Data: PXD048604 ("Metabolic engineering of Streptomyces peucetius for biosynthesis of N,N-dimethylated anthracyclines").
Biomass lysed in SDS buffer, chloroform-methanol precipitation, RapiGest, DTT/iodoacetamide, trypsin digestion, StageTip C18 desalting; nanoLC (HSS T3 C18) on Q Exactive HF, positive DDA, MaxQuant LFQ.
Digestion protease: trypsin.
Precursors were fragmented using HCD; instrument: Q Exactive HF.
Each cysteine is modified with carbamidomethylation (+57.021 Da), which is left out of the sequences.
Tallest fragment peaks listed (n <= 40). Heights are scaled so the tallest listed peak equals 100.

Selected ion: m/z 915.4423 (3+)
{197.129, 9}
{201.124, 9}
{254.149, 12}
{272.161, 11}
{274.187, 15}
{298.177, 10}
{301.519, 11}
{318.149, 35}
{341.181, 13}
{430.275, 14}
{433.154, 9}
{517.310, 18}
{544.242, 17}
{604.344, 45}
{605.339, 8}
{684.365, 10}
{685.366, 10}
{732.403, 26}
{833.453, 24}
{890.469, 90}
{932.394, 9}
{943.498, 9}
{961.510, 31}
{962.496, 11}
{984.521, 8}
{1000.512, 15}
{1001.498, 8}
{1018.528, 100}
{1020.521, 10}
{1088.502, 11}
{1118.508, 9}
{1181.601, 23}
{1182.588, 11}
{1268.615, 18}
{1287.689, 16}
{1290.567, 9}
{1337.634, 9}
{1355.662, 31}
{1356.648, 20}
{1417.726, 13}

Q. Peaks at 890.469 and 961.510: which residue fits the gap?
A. The step is 71.041; alanine (A) has residue mass 71.037 and matches it.

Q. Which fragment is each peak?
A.
274.187 → y2
430.275 → y4
517.310 → y5
604.344 → y6
732.403 → y7
833.453 → y8
890.469 → y9
961.510 → y10
1018.528 → y11
1181.601 → y12
1268.615 → y13
1355.662 → y14
272.161 → b3
1088.502 → b10
1290.567 → b12
943.498 → y10-H2O
1000.512 → y11-H2O
1001.498 → y11-NH3
1337.634 → y14-H2O
254.149 → b3-H2O
341.181 → b4-H2O
197.129 → internal-PV
201.124 → internal-LS
298.177 → internal-PVT
433.154 → internal-MDW
544.242 → internal-PVTMD

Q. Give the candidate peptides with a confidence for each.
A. ALSSPVTMDWMAVSSYGAGTQSSGVVR
Est. probability: 99%

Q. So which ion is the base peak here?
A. Peak m/z 1018.528 -> y11: the last 11 residues (GAGTQSSGVVR), charge 1+.

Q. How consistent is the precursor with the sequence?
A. The theoretical value, m/z 915.4388, yields a relative error of +3.8 ppm.